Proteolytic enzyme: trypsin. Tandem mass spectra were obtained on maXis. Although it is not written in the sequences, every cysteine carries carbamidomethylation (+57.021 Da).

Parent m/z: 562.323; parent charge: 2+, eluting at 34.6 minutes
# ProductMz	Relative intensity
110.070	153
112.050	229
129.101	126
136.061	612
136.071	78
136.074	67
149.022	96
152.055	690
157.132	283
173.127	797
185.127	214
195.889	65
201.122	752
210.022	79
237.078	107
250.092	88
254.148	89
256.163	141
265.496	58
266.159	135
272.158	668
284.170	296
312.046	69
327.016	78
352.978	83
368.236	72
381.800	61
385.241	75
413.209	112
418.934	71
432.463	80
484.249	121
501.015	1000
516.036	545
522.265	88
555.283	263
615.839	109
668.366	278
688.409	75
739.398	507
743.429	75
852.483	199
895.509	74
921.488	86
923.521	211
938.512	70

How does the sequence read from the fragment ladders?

For the precursor at m/z 562.323 in charge state 2+, the neutral mass is 1122.631 Da.

y series read C-terminus first; origin at water plus a proton (19.018):
y2 284.170: +265.152 = a gap consistent with H + K
y3 413.209: +129.039 = E
y4 484.249: +71.040 = A
y5 555.283: +71.034 = A
y6 668.366: +113.083 = L/I
y7 739.398: +71.032 = A
y8 852.483: +113.085 = L/I
y9 923.521: +71.038 = A
Gap from the last y ion to MH+: 200.12 = a gap consistent with L/I + S, or T + V

b series, read from the N-terminus, starting from a proton (1.007):
b2 201.122: +200.115 = a gap consistent with L/I + S, or T + V
b3 272.158: +71.036 = A
b4 385.241: +113.083 = L/I

Combined: <200.115>ALALAAE<265.152>. These steps give only the mass of each gap. Mass does not tell L from I, so L stands for either.

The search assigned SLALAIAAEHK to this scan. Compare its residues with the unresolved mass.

- SL: calculated 200.116, observed 200.115
- HK: calculated 265.154, observed 265.152
Calculated mass 1122.640 Da; observed 1122.631 Da.

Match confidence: 99%
Peak labels: {"284.170": "y2", "413.209": "y3", "484.249": "y4", "555.283": "y5", "668.366": "y6", "739.398": "y7", "852.483": "y8", "923.521": "y9", "201.122": "b2", "272.158": "b3", "385.241": "b4", "129.101": "y1-H2O", "266.159": "y2-H2O", "254.148": "b3-H2O", "173.127": "a2", "157.132": "int LA-CO", "185.127": "int LA", "256.163": "int ALA", "110.070": "H immonium"}